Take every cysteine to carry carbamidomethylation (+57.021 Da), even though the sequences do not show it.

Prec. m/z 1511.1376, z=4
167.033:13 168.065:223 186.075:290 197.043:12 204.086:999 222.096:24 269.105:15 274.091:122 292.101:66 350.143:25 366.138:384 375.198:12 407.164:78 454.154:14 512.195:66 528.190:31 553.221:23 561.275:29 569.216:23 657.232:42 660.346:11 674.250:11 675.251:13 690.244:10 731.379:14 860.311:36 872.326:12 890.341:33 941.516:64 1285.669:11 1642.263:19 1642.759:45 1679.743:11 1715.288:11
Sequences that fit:
1) MHYDQSQPPYYN[Glycan:HexNAc7Hex5Fuc1NeuAc2]VTAMNVPIAVWNGGK as its M+1 isotope - high, 90%
Chemical formula: C253H387N45O120S2
Calculated mass: 6039.5005 Da
Fragment assignments:
| m/z | ion |
|---|---|
| 375.20 | y(4)+ |
| 561.28 | y(5)+ |
| 660.35 | y(6)+ |
| 731.38 | y(7)+ |
| 941.52 | y(9)+ |
| 1285.67 | y(12)+ |
| 269.11 | b(2)+ |
| 675.25 | b(5)+ |
| 890.34 | b(7)+ |
| 872.33 | b(7)-H2O+ |
| 168.07 | ox HexNAc-2H2O |
| 186.08 | ox HexNAc-H2O |
| 204.09 | ox HexNAc |
| 274.09 | ox NeuAc-H2O |
| 292.10 | ox NeuAc |
| 366.14 | ox HexHexNAc |
| 512.20 | ox HexHexNAcFuc |
| 528.19 | ox Hex2HexNAc |
| 657.23 | ox HexHexNAcNeuAc |
| 1642.26 | Y1++ |
| 1715.29 | Y1+Fuc++ |
| 1642.76 | Y1++ isotope |

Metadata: Digestion of the proteins employed trypsin. Fragmentation mode: HCD.